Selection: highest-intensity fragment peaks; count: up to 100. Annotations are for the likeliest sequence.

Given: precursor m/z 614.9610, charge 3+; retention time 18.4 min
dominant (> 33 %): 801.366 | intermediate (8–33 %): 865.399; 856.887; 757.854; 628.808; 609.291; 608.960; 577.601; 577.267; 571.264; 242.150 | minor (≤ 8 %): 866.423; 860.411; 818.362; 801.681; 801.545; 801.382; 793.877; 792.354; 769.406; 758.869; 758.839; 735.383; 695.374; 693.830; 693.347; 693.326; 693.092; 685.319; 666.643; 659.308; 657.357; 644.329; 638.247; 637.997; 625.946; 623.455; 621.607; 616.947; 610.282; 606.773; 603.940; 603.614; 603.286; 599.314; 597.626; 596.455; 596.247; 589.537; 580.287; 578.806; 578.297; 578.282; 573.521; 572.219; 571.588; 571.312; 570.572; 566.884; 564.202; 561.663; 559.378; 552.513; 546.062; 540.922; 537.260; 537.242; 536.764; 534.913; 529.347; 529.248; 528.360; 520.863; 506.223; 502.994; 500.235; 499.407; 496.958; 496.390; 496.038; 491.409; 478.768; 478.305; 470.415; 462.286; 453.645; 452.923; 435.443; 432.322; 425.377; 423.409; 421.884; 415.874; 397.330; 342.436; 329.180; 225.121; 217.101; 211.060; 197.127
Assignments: 537.242 y5 | 578.282 y10^2 | 628.808 y11^2 | 693.326 y12^2 | 757.854 y13^2 | 801.366 y14^2 | 865.399 y15^2 | 577.267 y15^3 | 242.150 b2 | 329.180 b3 | 536.764 b9^2 | 580.287 b10^2 | 217.101 y4-17^2 | 792.354 y14-18^2 | 856.887 y15-17^2 | 225.121 b2-17 | 608.960 p-18^3 | 609.291 p-17^3 | 577.601 y15^3 isotope | 693.830 y12^2 isotope
Sequence: LQSEETVRESFSMGSR
Estimated confidence: very high
Modified residues: none
Calculated monoisotopic mass: 1841.8578 Da
Bonds covered: 9 of 15
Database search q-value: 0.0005
Source protein: Seminal vesicle secretory protein 4 (Svs4, P18419)
Organism: Mus musculus

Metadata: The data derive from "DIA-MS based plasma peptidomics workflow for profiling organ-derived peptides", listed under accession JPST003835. Organism of origin: Mus musculus. The study builds a DIA-MS peptidomics workflow for mouse plasma, using organ-derived peptides to make empirical spectral libraries. Peptide extracts from plasma and eleven organs were acquired by DDA and DIA, used to build libraries, and then applied to plasma DIA data. Sample details: material: muscle; extract: endogenous peptide extract. Take into account that no protease digestion was applied to these peptides. Spectra from timsTOF HT.